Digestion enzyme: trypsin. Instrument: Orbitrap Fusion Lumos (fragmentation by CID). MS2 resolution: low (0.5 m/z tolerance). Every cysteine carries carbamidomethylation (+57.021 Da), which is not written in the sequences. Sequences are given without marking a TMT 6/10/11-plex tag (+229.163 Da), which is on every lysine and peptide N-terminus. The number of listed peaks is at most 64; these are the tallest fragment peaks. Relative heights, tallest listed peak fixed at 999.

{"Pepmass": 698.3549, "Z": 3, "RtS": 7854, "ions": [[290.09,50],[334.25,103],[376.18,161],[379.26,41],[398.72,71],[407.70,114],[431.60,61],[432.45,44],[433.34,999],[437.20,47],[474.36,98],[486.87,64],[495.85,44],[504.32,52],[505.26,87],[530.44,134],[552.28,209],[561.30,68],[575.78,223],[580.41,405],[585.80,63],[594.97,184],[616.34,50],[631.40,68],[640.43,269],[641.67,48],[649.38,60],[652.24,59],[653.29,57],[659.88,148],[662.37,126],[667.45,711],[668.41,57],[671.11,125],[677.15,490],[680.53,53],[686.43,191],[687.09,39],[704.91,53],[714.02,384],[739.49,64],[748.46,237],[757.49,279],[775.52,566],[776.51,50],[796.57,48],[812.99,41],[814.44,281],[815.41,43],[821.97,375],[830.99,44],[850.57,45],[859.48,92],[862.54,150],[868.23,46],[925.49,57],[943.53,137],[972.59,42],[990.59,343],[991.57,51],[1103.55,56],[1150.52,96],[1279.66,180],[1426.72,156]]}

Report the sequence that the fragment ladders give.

Precursor: m/z 698.3549; charge: 3+; neutral mass: 2092.043 Da.

The y ladder begins at 19.018 (water plus a proton) and is read from the C-terminus:
y1 376.18: +357.16 = K(+229.16)
y2 433.34: +57.16 = G
y3 580.41: +147.07 = tentatively F, or M(+15.99)
y4 667.45: +87.04 = S
y5 814.44: +146.99 = F
y6 943.53: +129.09 = E
y7 1103.55: +160.02 = C(+57.02)
From the last y ion to the whole peptide (MH+): 989.50 = a gap that this step does not resolve

b ladder as read from the N-terminus, with a proton (1.007) as the base:
b2 474.36: +473.35 = a gap that fits D + E, or F + P, or L/I + M, or M(+15.99) + P, after taking off the terminal +229.16 (order open)
b3 561.30: +86.94 = S
b4 662.37: +101.07 = T
b5 775.52: +113.15 = L/I
b6 862.54: +87.02 = S
b7 990.59: +128.05 = Q
b8 1150.52: +159.93 = C(+57.02)
b9 1279.66: +129.14 = E
b10 1426.72: +147.06 = F

Together the steps give <473.35>STLSQCEFS<147.07>GK, with each open stretch written as its mass. L is written for L/I.

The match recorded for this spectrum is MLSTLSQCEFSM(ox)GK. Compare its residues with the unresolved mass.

The gap of 473.35 is (tmt)-ML, calculated 473.287.
The gap of 147.07 is M(ox), calculated 147.035.
Total: 2092.041 Da calculated, 2092.043 Da from the precursor.

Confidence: 0.99
Interpreted peaks: y2 (433.34), y4 (667.45), b5 (775.52), y3 (580.41), b10²⁺ (714.02), b12-H2O²⁺ (821.97), b7 (990.59), y5 (814.44), b5-H2O or b11²⁺ (757.49), b9²⁺ (640.43), b11-H2O²⁺ (748.46), b8²⁺ (575.78), y7²⁺ (552.28), b9 (1279.66), y1 (376.18), b10 (1426.72), b6 (862.54), y9²⁺ (659.88), y6 (943.53), b4 (662.37), y5²⁺ (407.70), y4²⁺ (334.25), b2 (474.36), b8 (1150.52), b13²⁺ (859.48), b9-H2O²⁺ (631.40), b3 (561.30), b7-H2O²⁺ (486.87), y4-H2O (649.38), y4 M+1 (668.41), y6-H2O (925.49), y7 (1103.55), b10-H2O²⁺ (704.91), b7 M+1 (991.57), b5 M+1 (776.51), y8²⁺ (616.34), b13-H2O²⁺ (850.57), b12²⁺ (830.99), b7²⁺ (495.85), y5 M+1 (815.41), b7-H2O (972.59)